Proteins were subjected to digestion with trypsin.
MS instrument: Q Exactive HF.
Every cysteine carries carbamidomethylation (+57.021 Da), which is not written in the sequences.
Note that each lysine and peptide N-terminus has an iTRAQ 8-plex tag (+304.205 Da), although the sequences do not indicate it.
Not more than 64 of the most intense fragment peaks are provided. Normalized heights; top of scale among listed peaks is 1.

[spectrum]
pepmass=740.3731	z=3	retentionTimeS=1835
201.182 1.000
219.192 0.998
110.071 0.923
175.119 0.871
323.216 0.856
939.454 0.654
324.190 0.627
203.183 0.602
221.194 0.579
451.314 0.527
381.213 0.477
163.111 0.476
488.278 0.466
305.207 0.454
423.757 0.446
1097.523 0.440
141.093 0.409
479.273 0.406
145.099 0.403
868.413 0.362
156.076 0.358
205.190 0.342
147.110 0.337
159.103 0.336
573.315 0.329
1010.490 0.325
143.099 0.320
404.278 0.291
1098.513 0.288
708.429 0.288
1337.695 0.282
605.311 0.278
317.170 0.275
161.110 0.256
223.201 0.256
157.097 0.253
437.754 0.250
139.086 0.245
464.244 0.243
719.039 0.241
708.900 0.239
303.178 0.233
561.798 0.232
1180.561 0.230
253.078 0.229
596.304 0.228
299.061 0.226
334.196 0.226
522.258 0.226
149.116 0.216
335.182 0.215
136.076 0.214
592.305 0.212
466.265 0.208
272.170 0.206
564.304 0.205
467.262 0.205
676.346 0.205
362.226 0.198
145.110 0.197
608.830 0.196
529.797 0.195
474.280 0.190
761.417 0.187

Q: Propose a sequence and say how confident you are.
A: RADNLTM(ox)SAAEFQTTSR, probability 0.99

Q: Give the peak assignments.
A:
| m/z | ion |
|---|---|
| 175.119 | y1 |
| 939.454 | y8 |
| 324.190 | b3^2 |
| 381.213 | b4^2 |
| 488.278 | b6^2 |
| 1097.523 | y10 |
| 479.273 | b6-H2O^2 |
| 868.413 | y7 |
| 1010.490 | y9 |
| 605.311 | b8^2 |
| 437.754 | b5^2 |
| 464.244 | y4 |
| 719.039 | precursor-CH4SO^3 |
| 561.798 | b7^2 |
| 1180.561 | y11-CH4SO |
| 596.304 | b8-H2O^2 |
| 592.305 | y5 |
| 676.346 | b10^2 |
| 761.417 | b4 |

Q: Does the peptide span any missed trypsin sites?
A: 1 missed: after R1.

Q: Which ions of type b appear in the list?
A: b3, b4, b5, b6, b7, b8 and b10.

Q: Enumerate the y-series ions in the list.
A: y1, y4, y5, y7, y8, y9 and y10.